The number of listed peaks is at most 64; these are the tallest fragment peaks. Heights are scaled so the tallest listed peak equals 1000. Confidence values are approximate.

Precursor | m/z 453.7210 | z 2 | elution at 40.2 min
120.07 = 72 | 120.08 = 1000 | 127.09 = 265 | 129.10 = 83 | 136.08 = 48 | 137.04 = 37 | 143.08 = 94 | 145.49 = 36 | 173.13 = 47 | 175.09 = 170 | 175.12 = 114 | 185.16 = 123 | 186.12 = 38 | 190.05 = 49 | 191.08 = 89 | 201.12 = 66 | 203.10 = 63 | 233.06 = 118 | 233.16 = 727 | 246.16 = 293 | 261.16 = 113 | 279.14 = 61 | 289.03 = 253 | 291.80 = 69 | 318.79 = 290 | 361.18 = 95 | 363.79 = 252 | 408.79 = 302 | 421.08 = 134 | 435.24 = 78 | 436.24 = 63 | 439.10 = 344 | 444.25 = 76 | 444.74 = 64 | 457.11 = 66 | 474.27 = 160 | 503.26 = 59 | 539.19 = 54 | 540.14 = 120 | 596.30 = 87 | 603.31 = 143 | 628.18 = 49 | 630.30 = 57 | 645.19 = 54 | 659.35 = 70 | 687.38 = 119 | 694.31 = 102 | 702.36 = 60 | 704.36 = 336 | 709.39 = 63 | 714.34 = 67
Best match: AMTEIDAR (high, 99%)
Modified residues: none; Chemical formula: C36H63N11O14S; Theoretical neutral mass: 905.4277 Da; Error: -0.2 ppm; Bonds covered: 6 of 7; Residues whose order the peaks leave open: A1-M2
Peak annotations: 175.09 is a2, 175.12 is y1, 246.16 is y2, 361.18 is y3, 474.27 is y4, 603.31 is y5, 704.36 is y6

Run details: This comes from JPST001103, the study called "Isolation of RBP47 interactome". The sample material stems from Arabidopsis thaliana. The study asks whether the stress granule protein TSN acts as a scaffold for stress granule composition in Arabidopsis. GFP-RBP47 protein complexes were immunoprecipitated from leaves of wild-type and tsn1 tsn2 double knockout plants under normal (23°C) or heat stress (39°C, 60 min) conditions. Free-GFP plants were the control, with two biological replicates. Sample details: material: leaf; extract: anti-GFP immunoprecipitate, on-bead tryptic digest. Proteins were subjected to digestion with trypsin. The instrument was LTQ Orbitrap.